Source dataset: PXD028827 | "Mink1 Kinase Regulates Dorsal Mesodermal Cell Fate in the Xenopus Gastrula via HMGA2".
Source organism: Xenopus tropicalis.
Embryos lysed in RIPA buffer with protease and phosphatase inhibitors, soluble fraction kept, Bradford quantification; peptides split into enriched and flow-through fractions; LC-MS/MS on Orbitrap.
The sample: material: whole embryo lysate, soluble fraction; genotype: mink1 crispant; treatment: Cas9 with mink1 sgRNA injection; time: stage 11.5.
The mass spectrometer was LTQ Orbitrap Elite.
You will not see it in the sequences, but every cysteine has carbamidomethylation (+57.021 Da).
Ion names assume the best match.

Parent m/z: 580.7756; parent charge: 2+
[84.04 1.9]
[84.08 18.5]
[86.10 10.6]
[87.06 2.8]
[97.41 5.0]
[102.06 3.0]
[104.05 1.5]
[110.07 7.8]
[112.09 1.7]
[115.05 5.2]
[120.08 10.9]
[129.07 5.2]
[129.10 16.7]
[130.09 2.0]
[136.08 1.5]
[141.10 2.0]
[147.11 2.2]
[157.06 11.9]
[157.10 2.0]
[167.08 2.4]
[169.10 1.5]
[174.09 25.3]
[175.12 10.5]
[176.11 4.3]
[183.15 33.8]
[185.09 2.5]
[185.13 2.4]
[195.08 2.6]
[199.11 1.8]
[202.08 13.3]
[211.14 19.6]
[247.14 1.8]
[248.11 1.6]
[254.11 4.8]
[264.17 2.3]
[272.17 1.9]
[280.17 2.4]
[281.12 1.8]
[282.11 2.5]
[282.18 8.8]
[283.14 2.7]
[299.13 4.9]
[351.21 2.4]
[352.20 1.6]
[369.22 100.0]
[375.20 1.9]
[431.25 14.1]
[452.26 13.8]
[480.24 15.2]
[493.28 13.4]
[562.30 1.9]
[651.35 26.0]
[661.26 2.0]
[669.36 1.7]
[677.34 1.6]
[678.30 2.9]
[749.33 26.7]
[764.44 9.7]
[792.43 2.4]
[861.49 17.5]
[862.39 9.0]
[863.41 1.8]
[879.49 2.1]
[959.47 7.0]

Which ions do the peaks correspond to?
175.12 -> y1 | 272.17 -> y2 | 369.22 -> y3 | 678.30 -> y5 | 749.33 -> y6 | 959.47 -> y8 | 480.24 -> y8++ | 202.08 -> b2 | 299.13 -> b3 | 351.21 -> y3-H2O | 352.20 -> y3-NH3 | 452.26 -> y4-H3PO4 | 661.26 -> y5-NH3 | 651.35 -> y6-H3PO4 | 764.44 -> y7-H3PO4 | 861.49 -> y8-H3PO4 | 431.25 -> y8-H3PO4++ | 281.12 -> b3-H2O | 282.11 -> b3-NH3 | 87.06 -> a1 | 174.09 -> a2 | 157.10 -> internal SP-CO | 167.08 -> internal SP-H2O | 183.15 -> internal PL-CO | 185.09 -> internal SP | 185.13 -> internal LA | 211.14 -> internal PL | 282.18 -> internal PLA | 84.04 -> imm Q-NH3 | 86.10 -> imm L/I | 112.09 -> imm R-NH3

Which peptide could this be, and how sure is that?
NSPLAQT(+79.97)PPR
Certainty: almost certain, 99%

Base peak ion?
The peak at m/z 369.22 is y3: the last 3 residues (PPR), charge 1+.